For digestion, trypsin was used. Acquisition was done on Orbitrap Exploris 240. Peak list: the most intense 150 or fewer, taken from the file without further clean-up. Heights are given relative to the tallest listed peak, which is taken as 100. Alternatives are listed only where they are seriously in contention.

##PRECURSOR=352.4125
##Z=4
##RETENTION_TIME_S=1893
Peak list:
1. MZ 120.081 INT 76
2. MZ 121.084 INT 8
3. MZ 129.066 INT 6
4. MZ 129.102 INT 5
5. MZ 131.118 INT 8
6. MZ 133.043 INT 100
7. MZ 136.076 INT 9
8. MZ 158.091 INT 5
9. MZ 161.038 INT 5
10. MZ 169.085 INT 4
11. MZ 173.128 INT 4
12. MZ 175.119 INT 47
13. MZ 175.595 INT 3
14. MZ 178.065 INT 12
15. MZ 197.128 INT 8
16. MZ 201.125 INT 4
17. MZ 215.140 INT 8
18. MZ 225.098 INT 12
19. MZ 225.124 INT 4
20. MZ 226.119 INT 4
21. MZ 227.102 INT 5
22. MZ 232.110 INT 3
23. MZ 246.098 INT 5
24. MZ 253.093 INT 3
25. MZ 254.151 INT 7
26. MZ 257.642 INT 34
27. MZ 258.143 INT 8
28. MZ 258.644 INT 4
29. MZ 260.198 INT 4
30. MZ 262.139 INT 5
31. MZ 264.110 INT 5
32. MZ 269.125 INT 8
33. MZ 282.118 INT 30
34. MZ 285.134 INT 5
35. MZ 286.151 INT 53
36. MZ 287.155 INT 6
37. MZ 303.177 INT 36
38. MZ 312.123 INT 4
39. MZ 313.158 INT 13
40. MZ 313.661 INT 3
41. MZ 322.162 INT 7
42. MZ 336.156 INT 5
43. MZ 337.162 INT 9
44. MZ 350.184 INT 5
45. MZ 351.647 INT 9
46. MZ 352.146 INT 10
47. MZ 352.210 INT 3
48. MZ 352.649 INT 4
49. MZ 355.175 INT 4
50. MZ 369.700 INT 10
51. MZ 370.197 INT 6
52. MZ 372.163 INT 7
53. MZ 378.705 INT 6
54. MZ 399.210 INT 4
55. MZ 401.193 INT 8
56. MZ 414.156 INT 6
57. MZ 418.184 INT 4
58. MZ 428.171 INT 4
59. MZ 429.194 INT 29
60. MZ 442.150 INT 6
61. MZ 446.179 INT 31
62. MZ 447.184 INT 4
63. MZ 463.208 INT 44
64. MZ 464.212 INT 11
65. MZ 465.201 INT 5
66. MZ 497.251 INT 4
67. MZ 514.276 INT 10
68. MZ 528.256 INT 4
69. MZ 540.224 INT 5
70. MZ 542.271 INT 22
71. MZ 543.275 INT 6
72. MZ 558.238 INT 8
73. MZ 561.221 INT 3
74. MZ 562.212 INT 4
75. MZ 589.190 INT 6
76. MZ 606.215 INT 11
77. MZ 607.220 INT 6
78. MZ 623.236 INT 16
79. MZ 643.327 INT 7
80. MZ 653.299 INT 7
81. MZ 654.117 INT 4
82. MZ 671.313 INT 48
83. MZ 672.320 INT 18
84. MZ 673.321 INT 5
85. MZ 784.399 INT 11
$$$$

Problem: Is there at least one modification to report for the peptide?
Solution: Yes, as follows: carbamidomethylation on C8 and carbamidomethylation on C9.

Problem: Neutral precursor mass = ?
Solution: The value is 1405.621 Da, the product of (m/z − 1.00728) and 4.

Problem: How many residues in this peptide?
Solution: The peptide has 11 residues.

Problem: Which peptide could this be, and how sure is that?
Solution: GSHFIELC[Carbamidomethyl]C[Carbamidomethyl]QR
Estimated confidence: 99%

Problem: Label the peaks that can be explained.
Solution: Imm-C(cam) 133.043; Imm-F 120.081; y2-NH3 286.151; b6 671.313; y1 175.119; y3 463.208; y2 303.177; y3-NH3 446.179; b3 282.118; b5 542.271; b6 isotope 672.320; y4 623.236; internal SH 225.098; y4-NH3 606.215; b7 784.399; y3 isotope 464.212; a5 514.276; Imm-F isotope 121.084; b6-H2O 653.299; internal SHF 372.163; y2-NH3 isotope 287.155; b5 isotope 543.275; y4-NH3 isotope 607.220; b6++ 336.156; b6 2nd isotope 673.321; internal HF 285.134; b3-H2O 264.110; y1-NH3 158.091; y3-NH3 isotope 447.184; y4++ 312.123; internal LC[Carbamidomethyl]C[Carbamidomethyl]Q 562.212; y3++ 232.110

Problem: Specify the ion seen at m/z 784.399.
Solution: The identity of the m/z 784.399 peak is b7: the first 7 residues (GSHFIEL), charge 1+.

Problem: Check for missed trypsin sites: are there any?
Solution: No, none.

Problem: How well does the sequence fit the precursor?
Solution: The theoretical value, m/z 352.4130, yields a relative error of -1.6 ppm.

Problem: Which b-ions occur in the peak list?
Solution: b3, b5, b6 and b7.